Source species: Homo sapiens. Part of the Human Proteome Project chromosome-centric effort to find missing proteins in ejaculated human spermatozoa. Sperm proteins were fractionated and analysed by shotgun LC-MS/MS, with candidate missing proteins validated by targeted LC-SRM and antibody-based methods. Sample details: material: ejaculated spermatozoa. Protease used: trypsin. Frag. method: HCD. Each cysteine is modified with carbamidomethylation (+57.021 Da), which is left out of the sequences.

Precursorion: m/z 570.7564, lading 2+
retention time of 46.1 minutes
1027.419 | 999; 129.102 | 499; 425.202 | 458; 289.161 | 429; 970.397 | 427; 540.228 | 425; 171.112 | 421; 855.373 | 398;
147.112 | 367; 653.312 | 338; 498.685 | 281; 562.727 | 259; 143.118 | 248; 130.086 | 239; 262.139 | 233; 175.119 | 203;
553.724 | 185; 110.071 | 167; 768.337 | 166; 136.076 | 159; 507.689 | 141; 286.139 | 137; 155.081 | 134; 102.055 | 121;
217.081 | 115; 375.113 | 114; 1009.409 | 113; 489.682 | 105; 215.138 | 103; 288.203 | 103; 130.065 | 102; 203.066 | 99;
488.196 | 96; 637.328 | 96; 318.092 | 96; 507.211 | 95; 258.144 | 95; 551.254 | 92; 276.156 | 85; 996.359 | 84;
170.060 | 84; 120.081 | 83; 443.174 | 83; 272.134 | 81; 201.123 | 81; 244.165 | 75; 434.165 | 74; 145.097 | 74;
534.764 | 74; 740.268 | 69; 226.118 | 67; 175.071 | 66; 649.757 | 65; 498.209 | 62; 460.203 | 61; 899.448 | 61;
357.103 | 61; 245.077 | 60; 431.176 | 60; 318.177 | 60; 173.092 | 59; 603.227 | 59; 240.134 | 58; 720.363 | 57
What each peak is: 129.102 [y1-18]; 130.086 [y1-17]; 136.076 [immonium Y]; 143.118 [a2]; 147.112 [y1]; 171.112 [b2]; 175.071 [DS-28 internal]; 203.066 [DS internal]; 258.144 [a3]; 262.139 [y2]; 286.139 [b3]; 318.092 [DSD internal]; 375.113 [GDSD internal]; 425.202 [y3]; 431.176 [DSDI internal]; 460.203 [a5]; 488.196 [b5]; 507.211 [DIDY internal]; 540.228 [y4]; 653.312 [y5]; 768.337 [y6]; 855.373 [y7]; 970.397 [y8]; 1009.409 [y9-18]; 1027.419 [y9]
Candidates: {"LGDSDIDYDK": "99%"}
Molecular formula: C48H73N11O21 | Theoretical neutral mass: 1139.4982 Da | Matched intensity: 60% | Neutral mass: 1139.498 Da | Stretches of unproven order: none